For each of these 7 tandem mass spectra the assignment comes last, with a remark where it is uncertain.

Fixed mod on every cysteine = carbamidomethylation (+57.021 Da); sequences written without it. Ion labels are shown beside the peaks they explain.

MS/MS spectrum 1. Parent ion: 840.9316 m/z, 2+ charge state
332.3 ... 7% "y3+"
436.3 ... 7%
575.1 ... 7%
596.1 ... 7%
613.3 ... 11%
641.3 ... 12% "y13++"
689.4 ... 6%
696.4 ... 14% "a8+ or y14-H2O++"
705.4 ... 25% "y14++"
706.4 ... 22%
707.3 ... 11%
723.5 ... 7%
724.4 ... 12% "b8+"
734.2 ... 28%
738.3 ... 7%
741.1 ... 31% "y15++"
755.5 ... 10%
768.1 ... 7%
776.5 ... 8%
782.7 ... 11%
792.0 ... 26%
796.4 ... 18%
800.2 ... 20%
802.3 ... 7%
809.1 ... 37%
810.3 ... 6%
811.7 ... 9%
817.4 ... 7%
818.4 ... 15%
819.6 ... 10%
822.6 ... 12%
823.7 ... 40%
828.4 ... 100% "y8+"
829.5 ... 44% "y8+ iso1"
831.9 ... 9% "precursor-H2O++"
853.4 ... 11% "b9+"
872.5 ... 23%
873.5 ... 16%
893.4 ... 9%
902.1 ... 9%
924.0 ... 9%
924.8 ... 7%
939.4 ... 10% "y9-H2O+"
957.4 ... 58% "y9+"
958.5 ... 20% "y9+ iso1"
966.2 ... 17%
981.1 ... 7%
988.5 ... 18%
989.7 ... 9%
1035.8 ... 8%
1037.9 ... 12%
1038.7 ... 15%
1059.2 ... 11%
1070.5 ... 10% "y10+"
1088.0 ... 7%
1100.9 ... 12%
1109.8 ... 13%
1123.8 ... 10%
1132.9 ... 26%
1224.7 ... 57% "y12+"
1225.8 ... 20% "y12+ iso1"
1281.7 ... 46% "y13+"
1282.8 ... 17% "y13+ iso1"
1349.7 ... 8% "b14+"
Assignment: VTAQGPGLEPS(+27.99)GNIANK
Reliability: moderate, 80%

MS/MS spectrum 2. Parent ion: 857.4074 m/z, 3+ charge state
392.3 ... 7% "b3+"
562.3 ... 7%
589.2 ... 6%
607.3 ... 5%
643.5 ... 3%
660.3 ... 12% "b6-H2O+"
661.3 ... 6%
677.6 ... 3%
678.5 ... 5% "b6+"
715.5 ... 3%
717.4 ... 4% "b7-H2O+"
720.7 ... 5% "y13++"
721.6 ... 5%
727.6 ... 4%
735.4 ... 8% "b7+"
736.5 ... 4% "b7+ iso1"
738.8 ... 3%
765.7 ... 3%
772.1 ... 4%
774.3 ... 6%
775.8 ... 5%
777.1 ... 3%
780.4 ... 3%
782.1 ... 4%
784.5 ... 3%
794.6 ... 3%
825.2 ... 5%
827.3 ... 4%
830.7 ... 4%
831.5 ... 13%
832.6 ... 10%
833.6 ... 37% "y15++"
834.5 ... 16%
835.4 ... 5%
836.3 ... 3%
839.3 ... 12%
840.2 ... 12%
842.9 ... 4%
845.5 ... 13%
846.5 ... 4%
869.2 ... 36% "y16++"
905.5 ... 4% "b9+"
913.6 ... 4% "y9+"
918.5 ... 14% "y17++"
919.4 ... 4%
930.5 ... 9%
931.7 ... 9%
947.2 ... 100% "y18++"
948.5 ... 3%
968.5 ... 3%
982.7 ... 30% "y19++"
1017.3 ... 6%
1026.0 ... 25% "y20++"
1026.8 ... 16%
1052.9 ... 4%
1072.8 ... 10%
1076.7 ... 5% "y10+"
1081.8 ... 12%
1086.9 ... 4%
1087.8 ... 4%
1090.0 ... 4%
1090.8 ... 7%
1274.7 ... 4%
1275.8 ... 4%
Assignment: (+27.99)-SLYQSAGVAPESFEYIEAHGTGTK
Reliability: weak, 40%

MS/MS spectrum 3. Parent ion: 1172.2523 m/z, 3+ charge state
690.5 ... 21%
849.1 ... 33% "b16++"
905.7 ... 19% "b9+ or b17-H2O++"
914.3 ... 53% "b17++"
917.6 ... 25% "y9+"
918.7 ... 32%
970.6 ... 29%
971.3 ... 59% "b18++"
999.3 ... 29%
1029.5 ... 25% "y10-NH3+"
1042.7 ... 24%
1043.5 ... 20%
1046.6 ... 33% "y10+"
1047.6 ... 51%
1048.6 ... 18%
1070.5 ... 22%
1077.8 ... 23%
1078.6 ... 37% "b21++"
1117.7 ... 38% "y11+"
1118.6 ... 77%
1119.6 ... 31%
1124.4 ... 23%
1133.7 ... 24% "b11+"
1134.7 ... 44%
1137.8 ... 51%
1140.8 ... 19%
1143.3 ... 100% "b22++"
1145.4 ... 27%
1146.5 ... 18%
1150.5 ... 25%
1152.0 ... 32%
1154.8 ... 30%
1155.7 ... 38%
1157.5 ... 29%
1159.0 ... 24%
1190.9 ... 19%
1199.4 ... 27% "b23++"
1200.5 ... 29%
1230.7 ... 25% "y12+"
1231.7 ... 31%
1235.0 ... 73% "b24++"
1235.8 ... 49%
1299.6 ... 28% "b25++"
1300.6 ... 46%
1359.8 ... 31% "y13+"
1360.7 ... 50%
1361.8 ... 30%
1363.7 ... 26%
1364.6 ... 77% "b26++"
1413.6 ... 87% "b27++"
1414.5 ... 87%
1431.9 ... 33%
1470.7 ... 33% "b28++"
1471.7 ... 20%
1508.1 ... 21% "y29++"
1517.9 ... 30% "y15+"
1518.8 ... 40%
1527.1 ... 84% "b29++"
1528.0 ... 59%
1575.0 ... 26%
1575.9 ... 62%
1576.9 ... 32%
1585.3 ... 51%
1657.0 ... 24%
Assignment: TIGTKPVAHIDQ(+0.98)FTADMLGSAELAEEVNLNGSGK
Reliability: weak, 40%
Lower-ranked matches: TIGTKPVAHIDQFTADMLGSAELAEEVNLN(+0.98)GSGK (very weak, 25%); TIGTKPVAHIDQFTADMLGSAELAEEVN(+0.98)LNGSGK (very weak, 20%)

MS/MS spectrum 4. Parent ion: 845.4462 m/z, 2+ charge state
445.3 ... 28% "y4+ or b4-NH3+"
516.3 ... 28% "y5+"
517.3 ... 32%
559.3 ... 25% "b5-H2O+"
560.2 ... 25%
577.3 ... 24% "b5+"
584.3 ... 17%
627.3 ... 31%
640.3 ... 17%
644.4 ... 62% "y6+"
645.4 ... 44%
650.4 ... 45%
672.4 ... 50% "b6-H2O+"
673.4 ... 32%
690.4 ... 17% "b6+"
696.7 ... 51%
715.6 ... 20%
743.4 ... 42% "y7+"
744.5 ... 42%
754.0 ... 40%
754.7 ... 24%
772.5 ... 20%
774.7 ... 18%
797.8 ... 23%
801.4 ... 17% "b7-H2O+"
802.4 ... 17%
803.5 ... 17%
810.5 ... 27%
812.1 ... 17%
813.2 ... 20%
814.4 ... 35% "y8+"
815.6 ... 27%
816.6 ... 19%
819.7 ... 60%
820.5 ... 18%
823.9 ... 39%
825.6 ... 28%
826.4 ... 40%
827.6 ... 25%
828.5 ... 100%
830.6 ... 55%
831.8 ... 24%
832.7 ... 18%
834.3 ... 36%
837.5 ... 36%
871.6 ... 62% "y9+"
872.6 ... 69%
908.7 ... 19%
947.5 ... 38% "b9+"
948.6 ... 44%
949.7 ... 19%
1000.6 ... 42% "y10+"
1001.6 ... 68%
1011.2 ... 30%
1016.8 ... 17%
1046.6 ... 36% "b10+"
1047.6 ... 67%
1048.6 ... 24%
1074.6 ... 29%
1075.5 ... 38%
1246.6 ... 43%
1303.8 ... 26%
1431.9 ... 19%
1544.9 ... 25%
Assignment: GIYQS(+27.99)LEGAVQAGQLK
Reliability: very weak, 35%
Lower-ranked matches: (+27.99)-GIYQSLEGAVQAGQLK (very weak, 20%)

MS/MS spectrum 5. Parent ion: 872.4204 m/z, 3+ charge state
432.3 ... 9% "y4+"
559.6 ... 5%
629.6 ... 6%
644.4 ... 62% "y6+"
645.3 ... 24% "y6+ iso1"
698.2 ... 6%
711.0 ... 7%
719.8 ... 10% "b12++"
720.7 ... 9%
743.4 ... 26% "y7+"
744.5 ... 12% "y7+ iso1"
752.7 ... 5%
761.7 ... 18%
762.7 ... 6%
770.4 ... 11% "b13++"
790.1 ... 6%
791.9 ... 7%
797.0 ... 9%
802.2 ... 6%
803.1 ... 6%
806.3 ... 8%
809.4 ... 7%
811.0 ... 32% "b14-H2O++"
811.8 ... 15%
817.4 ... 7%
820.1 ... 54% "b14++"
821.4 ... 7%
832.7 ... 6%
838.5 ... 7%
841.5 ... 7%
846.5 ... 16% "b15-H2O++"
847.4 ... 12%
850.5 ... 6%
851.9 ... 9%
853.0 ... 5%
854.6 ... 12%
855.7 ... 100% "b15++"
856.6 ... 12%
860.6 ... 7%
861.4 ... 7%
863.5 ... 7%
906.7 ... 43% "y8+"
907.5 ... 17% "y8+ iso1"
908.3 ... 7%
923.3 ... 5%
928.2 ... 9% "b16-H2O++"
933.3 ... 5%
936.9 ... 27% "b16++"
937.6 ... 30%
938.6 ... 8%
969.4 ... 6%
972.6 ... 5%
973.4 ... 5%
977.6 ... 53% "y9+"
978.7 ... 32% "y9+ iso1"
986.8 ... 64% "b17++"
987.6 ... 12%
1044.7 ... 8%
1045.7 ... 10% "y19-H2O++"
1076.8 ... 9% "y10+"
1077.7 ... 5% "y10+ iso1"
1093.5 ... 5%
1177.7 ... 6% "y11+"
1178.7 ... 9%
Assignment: (+27.99)-KTHIQDNHDGTYTVAYVPDVTGR
Reliability: very weak, 30%

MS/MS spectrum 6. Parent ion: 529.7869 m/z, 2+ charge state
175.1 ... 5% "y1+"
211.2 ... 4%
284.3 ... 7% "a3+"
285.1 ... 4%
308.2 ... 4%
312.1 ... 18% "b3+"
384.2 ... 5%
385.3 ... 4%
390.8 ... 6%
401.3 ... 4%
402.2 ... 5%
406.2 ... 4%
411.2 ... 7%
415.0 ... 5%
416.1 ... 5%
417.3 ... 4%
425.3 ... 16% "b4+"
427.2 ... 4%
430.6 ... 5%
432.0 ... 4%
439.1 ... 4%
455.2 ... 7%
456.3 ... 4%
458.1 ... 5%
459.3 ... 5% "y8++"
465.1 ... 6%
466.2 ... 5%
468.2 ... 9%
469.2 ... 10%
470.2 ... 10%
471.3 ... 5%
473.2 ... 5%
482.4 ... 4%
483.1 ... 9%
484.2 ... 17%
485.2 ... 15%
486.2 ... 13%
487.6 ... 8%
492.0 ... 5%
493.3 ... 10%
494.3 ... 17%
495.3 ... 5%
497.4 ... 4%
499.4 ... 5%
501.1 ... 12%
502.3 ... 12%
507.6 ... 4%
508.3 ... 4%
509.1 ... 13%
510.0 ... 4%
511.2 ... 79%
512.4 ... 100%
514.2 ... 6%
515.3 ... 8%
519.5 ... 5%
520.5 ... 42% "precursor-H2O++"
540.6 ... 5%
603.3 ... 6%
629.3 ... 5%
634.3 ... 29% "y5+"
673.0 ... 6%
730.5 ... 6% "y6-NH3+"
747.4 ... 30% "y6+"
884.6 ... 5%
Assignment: (+27.99)-IGLINDMVR
Reliability: strong, 85%
Chemical formula: C45H79N13O14S
Backbone bonds with an ion: 4 of 8

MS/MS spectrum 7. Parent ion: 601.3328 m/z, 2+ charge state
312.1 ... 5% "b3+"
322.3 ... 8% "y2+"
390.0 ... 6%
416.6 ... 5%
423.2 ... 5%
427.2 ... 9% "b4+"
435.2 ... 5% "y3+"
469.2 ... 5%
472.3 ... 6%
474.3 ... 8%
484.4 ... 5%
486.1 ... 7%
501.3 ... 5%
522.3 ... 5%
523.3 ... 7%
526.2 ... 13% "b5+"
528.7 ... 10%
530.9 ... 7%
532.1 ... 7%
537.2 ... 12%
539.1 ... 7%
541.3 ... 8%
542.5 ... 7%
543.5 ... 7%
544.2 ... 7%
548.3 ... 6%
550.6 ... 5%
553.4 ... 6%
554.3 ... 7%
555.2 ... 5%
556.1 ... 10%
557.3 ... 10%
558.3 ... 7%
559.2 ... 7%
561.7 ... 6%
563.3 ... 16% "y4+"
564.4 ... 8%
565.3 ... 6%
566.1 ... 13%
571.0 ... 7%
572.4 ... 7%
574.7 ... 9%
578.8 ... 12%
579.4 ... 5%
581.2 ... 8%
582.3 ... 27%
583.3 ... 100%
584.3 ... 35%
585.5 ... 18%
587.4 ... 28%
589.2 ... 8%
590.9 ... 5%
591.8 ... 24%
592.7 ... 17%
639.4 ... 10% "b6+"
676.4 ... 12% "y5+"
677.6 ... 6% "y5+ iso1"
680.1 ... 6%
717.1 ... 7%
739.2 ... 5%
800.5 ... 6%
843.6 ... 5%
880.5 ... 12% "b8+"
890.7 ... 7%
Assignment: (+27.99)-SPVDVLQIFR
Reliability: weak, 40%

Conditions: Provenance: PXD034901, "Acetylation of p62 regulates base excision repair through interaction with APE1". The analysed material came from Homo sapiens. The study examines how acetylation of the autophagy adaptor p62 supports base excision repair through interaction with APE1. Proteins interacting with Flag-tagged acetylation-mimic p62 (K264Q) were purified from human cells and identified by LC-MS/MS. Recorded for this sample: material: cells; genotype: Flag-p62 K264Q (acetylation-mimic) expression; treatment: pull-down bait Flag-p62-K264Q; extract: Flag-M2 affinity purification. The peptides come from proteins digested with trypsin. Fragmentation by CID; spectra measured on LTQ Orbitrap Elite. Fragments were measured at unit resolution, so match them within 0.5 m/z.